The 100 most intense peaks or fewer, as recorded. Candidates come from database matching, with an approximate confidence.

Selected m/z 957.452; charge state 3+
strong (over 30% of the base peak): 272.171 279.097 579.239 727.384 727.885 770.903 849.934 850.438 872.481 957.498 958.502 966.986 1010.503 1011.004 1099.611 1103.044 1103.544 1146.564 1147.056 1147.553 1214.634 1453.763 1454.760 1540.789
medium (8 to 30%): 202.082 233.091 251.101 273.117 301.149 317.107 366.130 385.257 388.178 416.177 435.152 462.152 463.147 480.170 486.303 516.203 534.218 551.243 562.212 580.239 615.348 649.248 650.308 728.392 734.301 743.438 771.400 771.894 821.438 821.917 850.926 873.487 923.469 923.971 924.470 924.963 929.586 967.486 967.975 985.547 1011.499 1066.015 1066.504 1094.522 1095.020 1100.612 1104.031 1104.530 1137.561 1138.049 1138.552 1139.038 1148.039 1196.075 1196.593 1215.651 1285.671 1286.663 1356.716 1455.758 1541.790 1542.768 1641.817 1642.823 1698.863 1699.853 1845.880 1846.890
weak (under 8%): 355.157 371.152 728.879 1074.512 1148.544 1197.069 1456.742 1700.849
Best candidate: YDSNVSGQSSFGTSPAADNIEKETLPR [0.99]
Modified residues: none
Share of listed intensity explained: 77%
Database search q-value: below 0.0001
Taxon: Rattus norvegicus
Neutral mass: 2869.334 Da
Annotated peaks: SN internal (202.08); a2+ (251.10); y2+ (272.17); SGQ internal (273.12); b2+ (279.10); SNV internal (301.15); DSN internal (317.11); b3+ (366.13); y3+ (385.26); DSNV internal (416.18); b4-NH3+ (463.15); b4+ (480.17); y4+ (486.30); a5+ (551.24); b5-NH3+ (562.21); b5+ (579.24); b5+ M+1 (580.24); y5+ (615.35); b6-NH3+ (649.25); y13++ (727.38); y13++ M+1 (727.89); y13++ M+2 (728.39); y6+ (743.44); y14++ (770.90); y14++ M+1 (771.40); y16++ (849.93); y16++ M+1 (850.44); y7+ (872.48); y7+ M+1 (873.49); y17++ (923.47); y17++ M+1 (923.97); y17++ M+2 (924.47); y18++ (966.99); y18++ M+1 (967.49); y19++ (1010.50); y19++ M+1 (1011.00); y19++ M+2 (1011.50); y20-NH3++ (1066.02); y21-NH3++ (1094.52); y21-NH3++ M+1 (1095.02); y9+ (1099.61); y9+ M+1 (1100.61); y21++ (1103.04); y21++ M+1 (1103.54); y22-H2O++ (1137.56); y22-NH3++ (1138.05); y22-NH3++ M+1 (1138.55); y22++ (1146.56); y22++ M+1 (1147.06); y22++ M+2 (1147.55); y23++ (1196.08); y10+ (1214.63); y11+ (1285.67); y11+ M+1 (1286.66); y12+ (1356.72); y13+ (1453.76); y13+ M+1 (1454.76); y13+ M+2 (1455.76); y14+ (1540.79); y14+ M+1 (1541.79); y16+ (1698.86); y16+ M+1 (1699.85); y16+ M+2 (1700.85)

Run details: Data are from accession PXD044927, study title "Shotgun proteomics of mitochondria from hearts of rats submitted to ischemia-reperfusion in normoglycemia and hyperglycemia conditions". The origin of the sample is Rattus norvegicus. Study of how hyperglycemia affects heart sensitivity to ischemia-reperfusion. Isolated rat hearts were perfused ex vivo with normoglycemic or hyperglycemic Krebs-Henseleit buffer and submitted to ischemia-reperfusion, and cardiac mitochondria were analysed by label-free shotgun proteomics. Recorded for this sample: material: cardiac mitochondria; treatment: ex vivo ischemia-reperfusion; medium: hyperglycemic Krebs-Henseleit buffer. The digest was prepared with trypsin. Spectra were acquired on Q Exactive HF.